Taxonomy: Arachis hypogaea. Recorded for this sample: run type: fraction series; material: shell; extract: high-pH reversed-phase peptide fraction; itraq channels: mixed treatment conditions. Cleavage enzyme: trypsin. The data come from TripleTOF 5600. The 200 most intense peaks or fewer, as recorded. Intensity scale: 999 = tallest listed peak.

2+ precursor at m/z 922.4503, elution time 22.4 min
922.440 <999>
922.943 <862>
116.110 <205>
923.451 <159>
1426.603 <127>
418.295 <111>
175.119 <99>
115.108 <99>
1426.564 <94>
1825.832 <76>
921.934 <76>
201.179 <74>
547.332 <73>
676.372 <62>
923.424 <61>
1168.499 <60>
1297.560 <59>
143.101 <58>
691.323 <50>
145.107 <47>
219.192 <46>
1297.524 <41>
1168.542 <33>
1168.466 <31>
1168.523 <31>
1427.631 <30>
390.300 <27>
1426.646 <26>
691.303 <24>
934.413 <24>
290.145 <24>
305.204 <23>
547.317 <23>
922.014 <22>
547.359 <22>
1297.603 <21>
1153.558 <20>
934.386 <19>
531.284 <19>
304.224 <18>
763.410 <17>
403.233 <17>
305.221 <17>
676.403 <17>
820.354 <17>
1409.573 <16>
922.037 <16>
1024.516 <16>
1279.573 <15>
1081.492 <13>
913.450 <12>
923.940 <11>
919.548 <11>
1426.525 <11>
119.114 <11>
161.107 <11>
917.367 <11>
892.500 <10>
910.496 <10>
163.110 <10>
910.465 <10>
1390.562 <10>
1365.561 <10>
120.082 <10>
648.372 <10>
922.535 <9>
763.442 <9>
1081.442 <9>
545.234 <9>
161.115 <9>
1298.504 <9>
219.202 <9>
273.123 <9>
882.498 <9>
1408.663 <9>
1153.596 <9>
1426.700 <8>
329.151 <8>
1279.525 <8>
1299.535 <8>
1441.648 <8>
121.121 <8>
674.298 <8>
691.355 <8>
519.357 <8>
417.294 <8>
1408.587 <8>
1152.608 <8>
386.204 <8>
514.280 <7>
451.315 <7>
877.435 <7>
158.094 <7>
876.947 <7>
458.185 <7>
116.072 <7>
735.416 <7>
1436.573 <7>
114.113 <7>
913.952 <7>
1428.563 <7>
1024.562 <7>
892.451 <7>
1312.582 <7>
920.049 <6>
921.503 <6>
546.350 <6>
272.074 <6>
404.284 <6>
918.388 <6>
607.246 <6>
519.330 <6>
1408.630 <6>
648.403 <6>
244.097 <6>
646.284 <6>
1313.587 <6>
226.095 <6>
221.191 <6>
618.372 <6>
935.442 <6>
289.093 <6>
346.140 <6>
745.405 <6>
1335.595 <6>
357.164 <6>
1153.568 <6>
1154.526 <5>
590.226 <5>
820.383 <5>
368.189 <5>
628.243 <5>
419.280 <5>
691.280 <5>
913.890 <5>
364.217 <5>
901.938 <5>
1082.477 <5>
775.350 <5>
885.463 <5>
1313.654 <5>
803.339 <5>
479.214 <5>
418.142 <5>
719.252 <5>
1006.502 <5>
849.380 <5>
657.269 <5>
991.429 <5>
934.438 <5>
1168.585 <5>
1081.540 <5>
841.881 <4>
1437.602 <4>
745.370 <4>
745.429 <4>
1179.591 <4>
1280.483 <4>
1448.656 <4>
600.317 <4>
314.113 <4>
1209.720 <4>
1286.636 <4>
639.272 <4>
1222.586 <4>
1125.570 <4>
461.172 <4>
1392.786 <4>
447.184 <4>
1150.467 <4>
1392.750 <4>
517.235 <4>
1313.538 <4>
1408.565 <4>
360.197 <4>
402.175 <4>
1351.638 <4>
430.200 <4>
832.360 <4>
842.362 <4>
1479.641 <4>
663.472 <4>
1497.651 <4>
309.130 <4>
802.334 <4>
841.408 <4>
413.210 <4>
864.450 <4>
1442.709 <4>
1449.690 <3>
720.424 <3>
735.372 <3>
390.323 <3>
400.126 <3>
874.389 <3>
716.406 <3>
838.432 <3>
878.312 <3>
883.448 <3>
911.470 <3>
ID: [iTRAQ8plex]-LEESFNEC[Carbamidomethyl]QLDR, 0.99
Modifications: an iTRAQ 8-plex tag on the N-terminus and carbamidomethylation on C8 | Precursor mass error: +7.4 ppm | Share of listed intensity explained: 67% | Bonds covered: 11 of 11 | Neutral mass: 1842.886 Da | Stretches of unproven order: none
Matched peaks:
  922.440 precursor²⁺
  922.943 precursor²⁺ M+1
  116.110 tag reporter
  923.451 precursor²⁺ M+2
  1426.603 y11
  418.295 b1
  175.119 y1
  115.108 tag reporter
  547.332 b2
  676.372 b3
  1168.499 y9
  1297.560 y10
  691.323 y5
  390.300 a1
  934.413 y7
  290.145 y2
  1153.558 b7
  531.284 y4
  763.410 b4
  403.233 y3
  820.354 y6
  1409.573 y11-NH3
  1024.516 b6
  1081.492 y8
  913.450 precursor-H2O²⁺
  119.114 tag reporter
  917.367 y7-NH3
  910.496 b5
  648.372 a3
  273.123 y2-NH3
  1279.525 y10-H2O
  1441.648 b9
  121.121 tag reporter
  674.298 y5-NH3
  1408.587 y11-H2O
  386.204 y3-NH3
  158.094 y1-NH3
  735.416 a4
  114.113 tag reporter
  913.952 precursor-H2O²⁺ M+1
  892.451 b5-H2O
  289.093 internal-C[Carbamidomethyl]Q
  745.405 b4-H2O
  803.339 y6-NH3
  1006.502 b6-H2O
  1125.570 a7
  1150.467 y9-H2O
  402.175 y6-NH3²⁺
  802.334 y6-H2O